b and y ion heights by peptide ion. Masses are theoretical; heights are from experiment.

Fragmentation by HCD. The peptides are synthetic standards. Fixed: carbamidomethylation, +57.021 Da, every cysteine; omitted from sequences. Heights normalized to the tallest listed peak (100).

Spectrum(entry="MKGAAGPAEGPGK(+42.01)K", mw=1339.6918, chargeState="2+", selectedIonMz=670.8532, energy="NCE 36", ms2=[(147.113, 13, "y1"), (260.143, 23, "b2"), (317.164, 12, "b3"), (317.218, 15, "y2"), (374.240, 8, "y3"), (388.201, 8, "b4"), (413.227, 7, "y8^2+"), (459.238, 9, "b5"), (471.293, 58, "y4"), (516.260, 7, "b6"), (528.314, 93, "y5"), (605.333, 33, "y13^2+"), (657.357, 25, "y6"), (684.350, 2, "b8"), (728.394, 9, "y7"), (813.392, 6, "b9"), (825.446, 56, "y8"), (870.414, 2, "b10"), (882.468, 85, "y9"), (953.505, 51, "y10"), (967.467, 5, "b11"), (1024.542, 19, "y11"), (1081.564, 100, "y12"), (1209.659, 6, "y13")])

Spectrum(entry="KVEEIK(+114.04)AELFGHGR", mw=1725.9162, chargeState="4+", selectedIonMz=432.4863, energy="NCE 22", ms2=[(185.103, 4, "y3^2+"), (213.614, 3, "y4^2+"), (228.171, 1, "b2"), (232.140, 4, "y2"), (287.148, 6, "y5^2+"), (343.690, 13, "y6^2+"), (357.213, 5, "b3"), (369.199, 4, "y3"), (376.868, 21, "y9^3+"), (408.212, 17, "y7^2+"), (414.563, 12, "y10^3+"), (421.243, 12, "b6^2+"), (426.221, 20, "y4"), (443.730, 100, "y8^2+"), (456.761, 1, "b7^2+"), (457.577, 2, "y11^3+"), (486.256, 18, "b4"), (500.592, 3, "y12^3+"), (521.282, 2, "b8^2+"), (533.614, 6, "y13^3+"), (564.799, 23, "y9^2+"), (573.289, 12, "y5"), (577.824, 3, "b9^2+"), (599.340, 25, "b5"), (621.341, 1, "y10^2+"), (685.862, 2, "y11^2+"), (686.373, 7, "y6"), (815.416, 1, "y7")])

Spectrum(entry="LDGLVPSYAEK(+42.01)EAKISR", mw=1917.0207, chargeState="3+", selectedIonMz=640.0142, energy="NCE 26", ms2=[(229.118, 5, "b2"), (286.140, 12, "b3"), (399.224, 7, "b4"), (498.292, 5, "b5"), (574.367, 1, "y5"), (618.833, 3, "y10^2+"), (662.349, 3, "y11^2+"), (710.875, 100, "y12^2+"), (760.409, 21, "y13^2+"), (816.951, 1, "y14^2+"), (845.462, 11, "y15^2+"), (873.515, 1, "y7"), (902.976, 6, "y16^2+"), (1073.595, 1, "y9"), (1420.743, 2, "y12")])

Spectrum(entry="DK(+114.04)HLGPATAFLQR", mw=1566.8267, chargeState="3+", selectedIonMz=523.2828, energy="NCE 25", ms2=[(175.119, 6, "y1"), (208.634, 2, "y3^2+"), (282.169, 15, "y4^2+"), (303.178, 19, "y2"), (304.661, 1, "b4^2+"), (317.687, 6, "y5^2+"), (333.172, 4, "b5^2+"), (358.172, 2, "b2"), (368.211, 9, "y6^2+"), (381.698, 7, "b6^2+"), (403.730, 5, "y7^2+"), (416.262, 43, "y3"), (417.217, 32, "b7^2+"), (452.256, 19, "y8^2+"), (467.741, 36, "b8^2+"), (480.767, 7, "y9^2+"), (495.231, 8, "b3"), (503.259, 49, "b9^2+"), (563.330, 100, "y4"), (576.793, 12, "b10^2+"), (605.838, 9, "y11^2+"), (608.315, 11, "b4"), (633.336, 3, "b11^2+"), (634.367, 62, "y5"), (665.337, 19, "b5"), (735.415, 48, "y6"), (806.452, 13, "y7"), (833.426, 18, "b7"), (903.505, 3, "y8"), (934.474, 8, "b8"), (960.526, 5, "y9"), (1005.511, 9, "b9")])

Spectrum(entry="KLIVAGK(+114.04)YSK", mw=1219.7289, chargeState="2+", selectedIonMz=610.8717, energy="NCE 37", ms2=[(147.113, 21, "y1"), (234.145, 17, "y2"), (242.186, 30, "b2"), (355.270, 30, "b3"), (397.208, 43, "y3"), (454.339, 11, "b4"), (525.376, 6, "b5"), (639.346, 21, "y4"), (696.367, 53, "y5"), (767.405, 100, "y6"), (866.473, 96, "y7"), (979.557, 64, "y8"), (1092.641, 30, "y9")])

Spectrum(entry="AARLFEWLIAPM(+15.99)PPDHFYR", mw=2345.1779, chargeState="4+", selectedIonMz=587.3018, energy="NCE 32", ms2=[(175.119, 4, "y1"), (299.183, 3, "b3"), (311.658, 2, "y4^2+"), (338.182, 2, "y2"), (344.692, 1, "b6^2+"), (392.515, 14, "y9^3+"), (412.267, 2, "b4"), (417.698, 4, "y6^2+"), (437.732, 12, "b7^2+"), (466.225, 62, "y7^2+"), (485.251, 3, "y3"), (494.274, 8, "b8^2+"), (539.742, 13, "y8^2+"), (559.335, 7, "b5"), (588.269, 93, "y9^2+"), (622.310, 19, "y4"), (623.787, 24, "y10^2+"), (680.329, 4, "y11^2+"), (688.378, 54, "b6"), (736.871, 1, "y12^2+"), (737.337, 3, "y5"), (834.389, 10, "y6"), (874.457, 57, "b7"), (931.442, 100, "y7"), (987.541, 31, "b8"), (1078.477, 4, "y8"), (1100.625, 2, "b9"), (1175.530, 5, "y9")])